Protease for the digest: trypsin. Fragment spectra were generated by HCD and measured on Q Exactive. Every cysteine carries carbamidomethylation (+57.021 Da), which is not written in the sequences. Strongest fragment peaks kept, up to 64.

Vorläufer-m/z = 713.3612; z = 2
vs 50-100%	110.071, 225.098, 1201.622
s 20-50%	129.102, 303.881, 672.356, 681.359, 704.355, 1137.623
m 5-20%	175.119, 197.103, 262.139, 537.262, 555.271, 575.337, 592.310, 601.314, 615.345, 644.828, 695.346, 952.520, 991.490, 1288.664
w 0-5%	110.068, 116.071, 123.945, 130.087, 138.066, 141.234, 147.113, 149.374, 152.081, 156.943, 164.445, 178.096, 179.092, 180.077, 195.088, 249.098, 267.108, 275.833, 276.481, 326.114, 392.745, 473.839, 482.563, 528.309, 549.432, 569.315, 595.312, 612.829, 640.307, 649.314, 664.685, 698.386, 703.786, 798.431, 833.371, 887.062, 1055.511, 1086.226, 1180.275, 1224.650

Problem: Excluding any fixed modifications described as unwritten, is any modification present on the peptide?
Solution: Yes, namely oxidation on M7.

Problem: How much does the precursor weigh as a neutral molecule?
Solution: Applying (m/z − 1.00728) × 2 yields 1424.708 Da.

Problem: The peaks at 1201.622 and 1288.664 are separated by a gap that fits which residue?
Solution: Observed 87.042, residue mass 87.032, matched to serine (S).

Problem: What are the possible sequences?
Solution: HSPLTQM[Oxidation]GPAKDK - 98%

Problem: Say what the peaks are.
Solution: y1 at 147.11, y2 at 262.14, y6 at 615.35, y9 at 991.49, y11 at 1201.62, y11++ at 601.31, y12 at 1288.66, y12++ at 644.83, b2 at 225.10, b12++ at 640.31, y1-H2O at 129.10, y1-NH3 at 130.09, y7-CH4SO at 698.39, y11-CH4SO at 1137.62, y11-CH4SO++ at 569.32, y11-H2O++ at 592.31, y12-CH4SO at 1224.65, y12-CH4SO++ at 612.83, a2 at 197.10, precursor-CH4SO++ at 681.36, precursor-H2O++ at 704.36, immonium H at 110.07

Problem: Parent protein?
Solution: Small ribosomal subunit protein bS1m (MRPS28, Q9Y2Q9), residues 86 to 98.

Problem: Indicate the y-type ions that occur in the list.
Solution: y1, y2, y6, y9, y11 and y12.

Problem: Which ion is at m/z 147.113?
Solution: Peak m/z 147.113 -> y1: the last residue (K), charge 1+.